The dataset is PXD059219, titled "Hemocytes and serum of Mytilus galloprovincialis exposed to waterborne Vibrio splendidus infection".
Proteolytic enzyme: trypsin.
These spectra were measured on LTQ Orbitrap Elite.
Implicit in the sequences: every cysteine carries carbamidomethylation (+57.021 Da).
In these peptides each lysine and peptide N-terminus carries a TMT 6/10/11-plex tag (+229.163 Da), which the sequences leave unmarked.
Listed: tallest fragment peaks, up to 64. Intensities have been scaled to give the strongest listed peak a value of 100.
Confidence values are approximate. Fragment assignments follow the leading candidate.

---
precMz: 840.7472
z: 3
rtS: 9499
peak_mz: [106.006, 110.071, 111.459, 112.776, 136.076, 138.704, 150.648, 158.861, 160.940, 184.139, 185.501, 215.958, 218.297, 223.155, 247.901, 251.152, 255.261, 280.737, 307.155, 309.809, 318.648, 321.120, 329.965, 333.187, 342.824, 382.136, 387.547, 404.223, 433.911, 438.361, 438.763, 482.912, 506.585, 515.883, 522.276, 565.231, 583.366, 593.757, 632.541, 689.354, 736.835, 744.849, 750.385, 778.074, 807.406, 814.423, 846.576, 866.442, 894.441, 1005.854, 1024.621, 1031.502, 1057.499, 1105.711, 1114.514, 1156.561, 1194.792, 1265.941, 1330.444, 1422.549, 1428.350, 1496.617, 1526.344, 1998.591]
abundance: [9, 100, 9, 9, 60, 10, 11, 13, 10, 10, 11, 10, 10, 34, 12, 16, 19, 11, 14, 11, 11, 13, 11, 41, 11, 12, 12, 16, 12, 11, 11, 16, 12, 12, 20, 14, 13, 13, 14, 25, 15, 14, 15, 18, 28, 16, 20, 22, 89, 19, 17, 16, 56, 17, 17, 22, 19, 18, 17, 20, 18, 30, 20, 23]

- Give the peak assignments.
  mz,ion
333.187,y3
689.354,y6
1114.514,y9
522.276,b2
750.385,b4
807.406,b5
894.441,b6
1057.499,b7
1156.561,b8
866.442,a6
110.071,Imm-H
136.076,Imm-Y

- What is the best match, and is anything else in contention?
  YEIDGSYVHIYFDQLDGTR
Conf.: 99%
Alternative assignments: n/a